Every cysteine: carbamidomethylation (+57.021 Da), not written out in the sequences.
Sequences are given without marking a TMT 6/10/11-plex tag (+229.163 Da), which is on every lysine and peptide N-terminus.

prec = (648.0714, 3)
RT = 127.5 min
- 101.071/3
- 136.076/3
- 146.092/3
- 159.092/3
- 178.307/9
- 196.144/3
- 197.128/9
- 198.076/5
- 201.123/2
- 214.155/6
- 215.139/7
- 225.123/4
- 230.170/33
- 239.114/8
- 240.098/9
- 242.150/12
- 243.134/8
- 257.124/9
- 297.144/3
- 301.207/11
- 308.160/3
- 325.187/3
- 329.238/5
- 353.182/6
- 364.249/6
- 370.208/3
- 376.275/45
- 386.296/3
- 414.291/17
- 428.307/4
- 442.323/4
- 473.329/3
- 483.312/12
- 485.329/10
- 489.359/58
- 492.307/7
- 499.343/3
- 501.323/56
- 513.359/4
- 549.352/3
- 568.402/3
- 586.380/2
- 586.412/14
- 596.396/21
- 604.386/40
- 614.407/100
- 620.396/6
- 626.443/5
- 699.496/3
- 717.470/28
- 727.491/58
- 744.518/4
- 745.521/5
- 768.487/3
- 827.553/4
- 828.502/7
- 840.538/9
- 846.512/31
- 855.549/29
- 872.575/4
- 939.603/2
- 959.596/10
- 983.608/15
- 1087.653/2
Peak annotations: y1 +K at 376.275; y2 +L at 489.359; y3 +D at 604.386; y4 +L at 717.470; y5 +E at 846.512; y6 +I at 959.596; y7 +Q at 1087.653; b1 +A at 301.207; b2 +I at 414.291; b3 +S at 501.323; b4 +I at 614.407; b5 +L at 727.491; b6 +Q at 855.549; b7 +Q at 983.608; y3-H2O at 586.380; y5-H2O at 828.502; b3-H2O at 483.312; b4-H2O at 596.396; a2 at 386.296; a3 at 473.329; a4 at 586.412; a5 at 699.496; a6 at 827.553; int(IS) at 201.123; int(LQ-CO) at 214.155; int(IE-CO) at 215.139; int(IE-H2O) at 225.123; int(LQ) at 242.150; int(IE) at 243.134; int(QQ) at 257.124; int(LQQ) at 370.208; Imm-Q at 101.071; tag ion at 230.170
ID: AISILQQIELDLK, firm, 99%
PTMs: only the fixed ones
Molecular formula: C83[13C]8H158N18[15N]2O25
Mass error: +0.4 ppm
Share of listed intensity explained: 81%
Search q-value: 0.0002
Protein's organism: Mus musculus
Observed mass: 1941.192 Da

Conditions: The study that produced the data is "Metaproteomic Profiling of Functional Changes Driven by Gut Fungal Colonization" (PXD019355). The sample material stems from Mus musculus. Conditions of this sample: material: jejunal tissue. For digestion, trypsin was used. How were the spectra acquired? On Orbitrap Fusion Lumos, using HCD.